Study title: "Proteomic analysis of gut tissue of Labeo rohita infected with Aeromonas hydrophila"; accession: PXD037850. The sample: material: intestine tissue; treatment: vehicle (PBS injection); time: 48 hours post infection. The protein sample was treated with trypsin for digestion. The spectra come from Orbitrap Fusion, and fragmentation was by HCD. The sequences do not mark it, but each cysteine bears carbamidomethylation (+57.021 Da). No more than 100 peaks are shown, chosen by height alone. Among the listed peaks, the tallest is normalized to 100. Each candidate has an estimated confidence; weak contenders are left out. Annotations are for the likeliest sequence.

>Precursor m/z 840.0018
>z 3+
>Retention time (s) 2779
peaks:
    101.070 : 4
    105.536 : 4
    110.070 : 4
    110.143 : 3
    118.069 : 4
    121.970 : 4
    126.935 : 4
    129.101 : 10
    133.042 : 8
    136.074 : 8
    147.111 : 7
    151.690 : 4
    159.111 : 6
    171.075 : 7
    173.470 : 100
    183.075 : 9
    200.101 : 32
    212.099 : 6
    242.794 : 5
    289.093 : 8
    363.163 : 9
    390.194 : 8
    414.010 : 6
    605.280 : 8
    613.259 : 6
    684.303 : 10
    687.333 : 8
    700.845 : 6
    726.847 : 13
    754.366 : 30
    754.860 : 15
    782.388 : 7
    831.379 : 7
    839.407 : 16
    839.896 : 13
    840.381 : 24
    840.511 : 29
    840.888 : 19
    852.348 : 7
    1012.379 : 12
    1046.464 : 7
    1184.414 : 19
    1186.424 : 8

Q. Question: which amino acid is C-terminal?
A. K (lysine).

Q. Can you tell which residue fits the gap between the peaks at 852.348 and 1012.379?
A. Difference 160.031, in line with cysteine (C) with carbamidomethylation (residue mass 160.031).

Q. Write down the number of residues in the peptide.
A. Residues: 21.

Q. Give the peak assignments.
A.
m/z 101.070: imm(Q)
m/z 129.101: y1-H2O+
m/z 133.042: imm(C(cam))
m/z 136.074: imm(Y)
m/z 147.111: y1+
m/z 183.075: b2-NH3+
m/z 200.101: b2+
m/z 363.163: b3+
m/z 390.194: y3+
m/z 605.280: y5+
m/z 684.303: int(PNLCQA)
m/z 687.333: b6+
m/z 852.348: y7+
m/z 1012.379: y8+
m/z 1046.464: b9+
m/z 1184.414: y10+

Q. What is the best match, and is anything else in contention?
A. AQYPNLCQACQGDCSCSQNEK
Estimated confidence: 0.99

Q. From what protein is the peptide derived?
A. Serotransferrin (H4Q32_003929, A0ABQ8MX81), residues 114 to 134 (not unique: other genes encoding it, 1).

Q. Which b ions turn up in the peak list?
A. b2, b3, b6 and b9.

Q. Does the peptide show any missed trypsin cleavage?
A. It has none.

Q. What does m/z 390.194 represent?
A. At m/z 390.194: y3+, corresponding to the last 3 residues (NEK), charge 1+.